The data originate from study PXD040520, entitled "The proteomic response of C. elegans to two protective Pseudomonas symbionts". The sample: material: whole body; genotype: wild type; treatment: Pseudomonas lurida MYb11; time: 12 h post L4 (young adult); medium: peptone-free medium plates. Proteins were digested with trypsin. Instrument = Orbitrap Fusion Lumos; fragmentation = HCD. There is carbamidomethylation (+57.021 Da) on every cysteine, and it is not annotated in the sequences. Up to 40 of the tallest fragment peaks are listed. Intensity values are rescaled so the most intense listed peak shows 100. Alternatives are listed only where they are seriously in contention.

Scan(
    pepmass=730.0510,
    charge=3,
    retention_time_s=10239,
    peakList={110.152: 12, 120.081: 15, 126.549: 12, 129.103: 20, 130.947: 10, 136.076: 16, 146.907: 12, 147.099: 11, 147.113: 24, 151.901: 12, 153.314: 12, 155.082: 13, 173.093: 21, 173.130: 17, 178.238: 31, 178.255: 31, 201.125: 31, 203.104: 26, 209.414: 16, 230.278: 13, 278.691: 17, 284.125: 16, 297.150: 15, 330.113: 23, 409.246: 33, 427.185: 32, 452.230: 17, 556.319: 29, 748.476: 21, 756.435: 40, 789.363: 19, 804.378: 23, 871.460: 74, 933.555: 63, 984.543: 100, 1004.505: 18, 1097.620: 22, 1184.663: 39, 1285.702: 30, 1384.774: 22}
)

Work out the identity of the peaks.
y1 +K 147.113; y3 +YV 409.246; y4 +F 556.319; y6 +SL 756.435; y7 +D 871.460; y8 +I 984.543; y9 +I 1097.620; y10 +S 1184.663; y11 +T 1285.702; y12 +V 1384.774; b2 +AT 173.093; b8 804.378; y1-18 129.103; b2-18 155.082; b3-18 284.125; internal VT-28 173.130; internal VT 201.125; imm F 120.081; imm Y 136.076

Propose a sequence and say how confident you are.
ATETSQSVVTSIIDSLFYVK (very strong)

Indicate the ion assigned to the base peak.
m/z: 984.543 | Ion: y8 | Description: the last 8 residues (IDSLFYVK), charge 1+